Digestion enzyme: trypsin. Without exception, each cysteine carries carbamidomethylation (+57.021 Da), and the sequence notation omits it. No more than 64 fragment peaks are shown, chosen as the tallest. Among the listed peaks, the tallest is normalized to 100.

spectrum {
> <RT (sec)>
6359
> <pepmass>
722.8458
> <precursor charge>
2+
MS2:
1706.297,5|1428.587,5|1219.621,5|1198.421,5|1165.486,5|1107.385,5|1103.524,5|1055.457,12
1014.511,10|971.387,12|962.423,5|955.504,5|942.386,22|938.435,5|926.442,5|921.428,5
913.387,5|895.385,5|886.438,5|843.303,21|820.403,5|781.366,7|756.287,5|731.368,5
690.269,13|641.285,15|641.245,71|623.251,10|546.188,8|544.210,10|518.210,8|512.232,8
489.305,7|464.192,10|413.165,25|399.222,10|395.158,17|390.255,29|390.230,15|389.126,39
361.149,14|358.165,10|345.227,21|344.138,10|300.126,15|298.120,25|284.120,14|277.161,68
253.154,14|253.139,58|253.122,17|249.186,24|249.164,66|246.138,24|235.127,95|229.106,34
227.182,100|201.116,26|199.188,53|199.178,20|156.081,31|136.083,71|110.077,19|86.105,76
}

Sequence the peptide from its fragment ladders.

For the precursor at m/z 722.8458 in charge state 2+, the neutral mass is 1443.677 Da.

The y series goes from the C-terminus, and its starting value is water plus a proton (19.018):
y1 156.081: +137.063 = H
y2 253.122: +97.041 = P
y3 413.165: +160.043 = C(+57.02)
y4 544.210: +131.045 = M
y5 641.245: +97.035 = P
y6 756.287: +115.042 = D
y7 843.303: +87.016 = S
y8 942.386: +99.083 = V
y9 1055.457: +113.071 = L/I
Step from the final y ion to the whole peptide (MH+): 389.23 = an unresolved gap

b series | from N-terminus | start H+ (1.007):
b2 227.182: +226.175 = tentatively L/I + L/I
b3 390.230: +163.048 = Y

Combined: [gap 226.175]YLVSDPMCPH. These steps give only the mass of each gap. L is written for L/I.

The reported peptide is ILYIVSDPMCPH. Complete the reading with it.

The gap of 226.175 is IL, calculated 226.168.
Calculated mass 1443.689 Da; observed 1443.677 Da.

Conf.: secure
Assignments: y1 (156.081); a2 (199.178); b2 (227.182); y2 (253.122); int(SDP) (300.126); b3 (390.230); y3-H2O (395.158); y3 (413.165); int(LYIV) (489.305); y4 (544.210); y5 (641.245); y6 (756.287); y7 (843.303); y8 (942.386); b9-H2O (1014.511); y9 (1055.457)